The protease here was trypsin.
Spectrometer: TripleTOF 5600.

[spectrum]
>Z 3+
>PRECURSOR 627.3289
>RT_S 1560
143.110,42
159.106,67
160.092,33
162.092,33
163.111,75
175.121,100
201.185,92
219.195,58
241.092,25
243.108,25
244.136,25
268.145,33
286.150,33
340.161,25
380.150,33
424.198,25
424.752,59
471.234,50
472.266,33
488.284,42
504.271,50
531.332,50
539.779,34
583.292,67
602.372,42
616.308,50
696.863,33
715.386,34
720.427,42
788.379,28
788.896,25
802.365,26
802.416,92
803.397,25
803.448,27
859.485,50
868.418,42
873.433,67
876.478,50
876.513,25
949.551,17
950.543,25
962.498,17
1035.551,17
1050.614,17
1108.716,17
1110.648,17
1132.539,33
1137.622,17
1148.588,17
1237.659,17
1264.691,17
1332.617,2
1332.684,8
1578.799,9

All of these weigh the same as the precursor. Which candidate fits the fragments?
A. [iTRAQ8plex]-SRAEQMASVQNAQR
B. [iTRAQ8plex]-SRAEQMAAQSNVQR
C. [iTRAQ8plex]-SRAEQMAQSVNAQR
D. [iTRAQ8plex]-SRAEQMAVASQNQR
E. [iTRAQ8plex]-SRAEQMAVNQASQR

Selected: A, [iTRAQ8plex]-SRAEQMASVQNAQR. The matched b and y ions number 11 for A, 7 for B, 8 for C, 7 for D and 7 for E.

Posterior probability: 0.99
Ion assignments: 175.121 = y1+ | 286.150 = y2-NH3+ | 471.234 = y4-NH3+ | 504.271 = b6++ | 539.779 = b7++ | 583.292 = b8++ | 616.308 = y5+ | 696.863 = b10++ | 715.386 = y6+ | 802.416 = y7+ | 873.433 = y8+ | 876.478 = b5+ | 1132.539 = y10+ | 1148.588 = b8-NH3+ | 1332.617 = y12+